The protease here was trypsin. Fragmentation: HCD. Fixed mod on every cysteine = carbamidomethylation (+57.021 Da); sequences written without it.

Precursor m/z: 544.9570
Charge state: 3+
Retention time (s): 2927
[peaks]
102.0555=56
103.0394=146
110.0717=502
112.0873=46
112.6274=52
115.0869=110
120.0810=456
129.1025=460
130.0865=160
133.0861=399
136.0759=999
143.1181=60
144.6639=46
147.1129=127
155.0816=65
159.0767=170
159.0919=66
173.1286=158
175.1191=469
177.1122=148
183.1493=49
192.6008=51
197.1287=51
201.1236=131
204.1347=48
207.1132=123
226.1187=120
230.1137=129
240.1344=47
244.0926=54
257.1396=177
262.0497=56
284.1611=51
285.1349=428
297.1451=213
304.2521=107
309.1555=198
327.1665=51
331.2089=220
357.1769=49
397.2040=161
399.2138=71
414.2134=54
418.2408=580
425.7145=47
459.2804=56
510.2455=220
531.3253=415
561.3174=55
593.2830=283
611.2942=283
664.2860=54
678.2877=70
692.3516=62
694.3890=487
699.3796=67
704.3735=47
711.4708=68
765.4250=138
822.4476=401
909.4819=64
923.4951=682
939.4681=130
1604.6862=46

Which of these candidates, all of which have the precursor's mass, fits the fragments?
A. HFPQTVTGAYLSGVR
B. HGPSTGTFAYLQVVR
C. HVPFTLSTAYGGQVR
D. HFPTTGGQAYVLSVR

Answer: A
Per candidate, the matched b and y ions number 12 for A, 1 for B, 1 for C and 2 for D.

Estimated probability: 99%
Ions assigned: 136.0759 immonium Y | 923.4951 y9 | 418.2408 y4 | 110.0717 immonium H | 694.3890 y6 | 175.1191 y1 | 120.0810 immonium F | 285.1349 b2 | 531.3253 y5 | 822.4476 y8 | 593.2830 b5-H2O | 611.2942 b5 | 331.2089 y3 | 510.2455 b4 | 297.1451 b5-H2O²⁺ | 309.1555 int. PQT-H2O | 257.1396 a2 | 159.0767 int. TG | 397.2040 b7-H2O²⁺ | 173.1286 int. TV-CO | 765.4250 y7 | 201.1236 int. TV | 939.4681 b9 | 230.1137 int. QT | 226.1187 int. PQ | 692.3516 b6-H2O | 327.1665 int. PQT | 425.7145 b8-H2O²⁺ | 112.0873 immonium R-NH3